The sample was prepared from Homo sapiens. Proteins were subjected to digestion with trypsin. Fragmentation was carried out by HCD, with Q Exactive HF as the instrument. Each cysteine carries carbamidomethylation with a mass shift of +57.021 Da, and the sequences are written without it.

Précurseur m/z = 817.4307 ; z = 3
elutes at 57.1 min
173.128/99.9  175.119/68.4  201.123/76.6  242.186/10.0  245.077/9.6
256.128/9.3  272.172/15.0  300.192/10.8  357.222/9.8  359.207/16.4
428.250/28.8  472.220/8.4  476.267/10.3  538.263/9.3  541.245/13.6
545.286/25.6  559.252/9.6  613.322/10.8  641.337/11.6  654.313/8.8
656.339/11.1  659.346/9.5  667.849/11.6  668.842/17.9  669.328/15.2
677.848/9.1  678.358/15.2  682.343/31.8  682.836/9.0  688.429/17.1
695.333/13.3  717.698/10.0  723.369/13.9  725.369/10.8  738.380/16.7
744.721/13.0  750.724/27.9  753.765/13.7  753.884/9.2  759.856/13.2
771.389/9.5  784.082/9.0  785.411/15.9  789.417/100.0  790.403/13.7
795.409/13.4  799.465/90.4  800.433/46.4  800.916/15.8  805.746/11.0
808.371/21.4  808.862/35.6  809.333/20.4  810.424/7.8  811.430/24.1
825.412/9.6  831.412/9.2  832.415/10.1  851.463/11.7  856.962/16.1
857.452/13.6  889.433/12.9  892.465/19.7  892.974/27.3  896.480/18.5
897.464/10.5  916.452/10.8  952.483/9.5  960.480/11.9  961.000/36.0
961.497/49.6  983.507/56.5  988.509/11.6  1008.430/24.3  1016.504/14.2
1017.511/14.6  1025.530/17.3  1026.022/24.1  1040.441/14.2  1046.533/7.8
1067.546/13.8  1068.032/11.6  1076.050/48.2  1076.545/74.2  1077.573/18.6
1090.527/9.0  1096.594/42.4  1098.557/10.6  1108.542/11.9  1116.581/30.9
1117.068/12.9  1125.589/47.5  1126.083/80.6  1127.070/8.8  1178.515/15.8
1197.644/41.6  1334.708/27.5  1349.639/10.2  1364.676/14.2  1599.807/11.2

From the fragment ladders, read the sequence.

The precursor is at m/z 817.4307, its charge is 3+, and its neutral mass is 2449.270 Da.

y ladder (C-terminus first), start = water + proton (19.018):
y1 175.119: +156.101 = R
y2 272.172: +97.053 = P
y3 359.207: +87.035 = S
y4 545.286: +186.079 = W
y5 682.343: +137.057 = H
y7 896.480: +214.137 = a gap that fits L/I + T (order open)
y8 983.507: +87.027 = S
y9 1096.594: +113.087 = L/I
y10 1197.644: +101.050 = T
y11 1334.708: +137.064 = H
y13 1599.807: +265.099 = a gap that fits H + Q (order open)
End of the y ladder to MH+: 850.47 = a gap of unknown composition

b ladder, read from the N-terminal end, beginning with a proton (1.007):
b2 201.123: +200.116 = a gap that fits L/I + S, or T + V (order open)
b3 300.192: +99.069 = V
b? 738.380: +438.188 = a gap of unknown composition
b? 851.463: +113.083 = L/I
b? 988.509: +137.046 = H
b? 1116.581: +128.072 = Q

Reading, N- to C-terminus: [gap 200.116]V[gap 438.188]LHQHTLS[gap 214.137]HWSPR (unresolved stretches are given as masses). I and L are not distinguished.

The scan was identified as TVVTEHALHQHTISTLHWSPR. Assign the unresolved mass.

- TV: calculated 200.116, observed 200.116
- TEHA: calculated 438.186, observed 438.188
- TL: calculated 214.132, observed 214.137
Total: 2449.261 Da calculated, 2449.270 Da from the precursor.

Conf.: secure, 99%
Fragment assignments: a_2 at 173.128; y_1 at 175.119; b_2 at 201.123; y_2 at 272.172; b_3 at 300.192; y_3 at 359.207; y_4 at 545.286; y_11-NH3++ at 659.346; y_11++ at 667.849; b_12-H2O++ at 668.842; b_12-NH3++ at 669.328; b_12++ at 677.848; y_5 at 682.343; y_18+++ at 717.698; y_12-NH3++ at 723.369; b_7 at 738.380; y_19+++ at 750.724; prec-H2O+++ at 811.430; b_8 at 851.463; y_14++ at 856.962; y_15++ at 892.465; y_15++ isotope at 892.974; y_7 at 896.480; y_16-NH3++ at 952.483; y_16++ at 961.000; y_16++ isotope at 961.497; y_8 at 983.507; b_9 at 988.509; y_17-H2O++ at 1016.504; y_17++ at 1025.530; b_18++ at 1046.533; y_18-NH3++ at 1067.546; y_18++ at 1076.050; y_18++ isotope at 1076.545; y_9 at 1096.594; b_10-H2O at 1098.557; b_10 at 1116.581; y_19-NH3++ at 1117.068; y_19++ at 1125.589; y_19++ isotope at 1126.083; y_10 at 1197.644; y_11 at 1334.708; y_13 at 1599.807